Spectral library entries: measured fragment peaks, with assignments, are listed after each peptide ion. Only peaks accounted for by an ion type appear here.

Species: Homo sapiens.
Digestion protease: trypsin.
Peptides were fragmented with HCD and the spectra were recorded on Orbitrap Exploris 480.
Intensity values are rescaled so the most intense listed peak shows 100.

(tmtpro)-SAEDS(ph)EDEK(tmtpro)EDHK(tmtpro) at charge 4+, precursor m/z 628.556
110.071: 66 "H immonium"
294.693: 30 "y2++"
305.214: 49 "tag ion"
352.206: 16 "y3++"
392.246: 19 "b1"
451.320: 100 "y1"
463.283: 30 "b2"
465.269: 9 "y6+++"
562.353: 12 "internal EK(tmtpro)"
588.383: 44 "y2"
592.326: 33 "b3"
604.062: 47 "p-H3PO4++++"
604.314: 44 "p-H3PO4++++ isotope"
632.879: 10 "y5++"
677.379: 10 "internal DEK(tmtpro)"
697.400: 8 "y6++"
703.406: 17 "y3"
707.351: 26 "b4"
776.373: 17 "b5-H3PO4"
791.400: 9 "b9-H3PO4++"
832.449: 14 "y4"
855.921: 9 "b10-H3PO4++"
905.413: 14 "b6-H3PO4"
913.432: 25 "b11-H3PO4++"
1020.445: 27 "b7-H3PO4"
Conf.: near certain

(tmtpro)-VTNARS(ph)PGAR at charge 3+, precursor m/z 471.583
112.087: 19 "R-NH3 immonium"
158.092: 10 "y1-NH3"
175.119: 48 "y1"
226.119: 5 "internal PGA"
246.157: 5 "y2"
286.152: 5 "y3-NH3"
303.178: 5 "y3"
305.215: 9 "tag ion"
376.287: 5 "a1"
383.203: 11 "y4-NH3"
400.230: 100 "y4"
404.283: 21 "b1"
423.760: 16 "b5++"
438.924: 60 "p-H3PO4+++"
456.244: 7 "y9-H3PO4++"
458.270: 31 "b6-H3PO4++"
469.251: 18 "y5-H3PO4"
505.329: 9 "b2"
507.260: 8 "b6++"
535.307: 9 "b8-H3PO4++"
619.374: 19 "b3"
690.413: 10 "b4"
Conf.: near certain

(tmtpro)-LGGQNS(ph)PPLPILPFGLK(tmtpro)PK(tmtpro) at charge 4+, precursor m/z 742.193
120.081: 12 "F immonium"
305.215: 12 "tag ion"
308.197: 10 "internal PPL"
324.228: 9 "internal LPI"
418.298: 21 "b1"
451.319: 22 "y1"
475.318: 10 "b2"
490.843: 9 "y3++"
532.342: 12 "b3"
548.373: 74 "y2"
575.895: 16 "y5++"
649.424: 9 "y6++"
660.401: 32 "b4"
675.778: 10 "y13+++"
697.954: 100 "y7++"
754.494: 22 "y8++"
774.443: 41 "b5"
843.463: 58 "b6-H3PO4"
847.541: 23 "internal PFGLK(tmtpro)"
859.564: 22 "y10++"
940.519: 9 "b7-H3PO4"
1150.655: 9 "b9-H3PO4"
1394.905: 23 "y7"
Conf.: near certain

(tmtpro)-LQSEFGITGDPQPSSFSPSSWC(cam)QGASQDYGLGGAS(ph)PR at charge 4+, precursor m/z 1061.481
120.081: 37 "F immonium"
136.076: 6 "Y immonium"
157.097: 6 "internal PS-CO"
159.092: 19 "W immonium"
175.119: 9 "y1"
185.092: 9 "internal PS"
198.124: 7 "internal PQ-CO"
226.119: 56 "internal PQ"
254.113: 15 "internal PSS-H2O"
272.124: 10 "internal PSS"
272.172: 68 "y2"
274.104: 13 "internal TGD"
289.097: 7 "internal C(cam)Q"
341.146: 7 "internal DPQ"
341.193: 7 "y3-H3PO4"
390.303: 6 "a1"
412.230: 6 "y4-H3PO4"
418.298: 25 "b1"
439.170: 9 "y3"
469.251: 11 "y5-H3PO4"
506.224: 11 "internal PSSFS"
526.273: 41 "y6-H3PO4"
546.357: 33 "b2"
567.227: 7 "y5"
624.250: 26 "y6"
633.389: 18 "b3"
639.357: 9 "y7-H3PO4"
696.378: 30 "y8-H3PO4"
734.437: 10 "a4"
737.333: 6 "y7"
744.419: 6 "b4-H2O"
762.431: 72 "b4"
794.356: 22 "y8"
859.442: 26 "y9-H3PO4"
881.505: 8 "a5"
909.499: 38 "b5"
957.419: 15 "y9"
966.521: 100 "b6"
974.469: 19 "y10-H3PO4"
1051.613: 11 "a7"
1072.445: 12 "y10"
1079.605: 39 "b7"
1102.529: 7 "y11-H3PO4"
1180.653: 14 "b8"
1189.558: 20 "y12-H3PO4"
1287.531: 12 "y12"
1317.619: 18 "y14-H3PO4"
1335.677: 5 "b10-NH3"
1352.703: 57 "b10"
1415.594: 8 "y14"
1577.818: 9 "b12"
1605.712: 6 "y16-H3PO4"
Conf.: near certain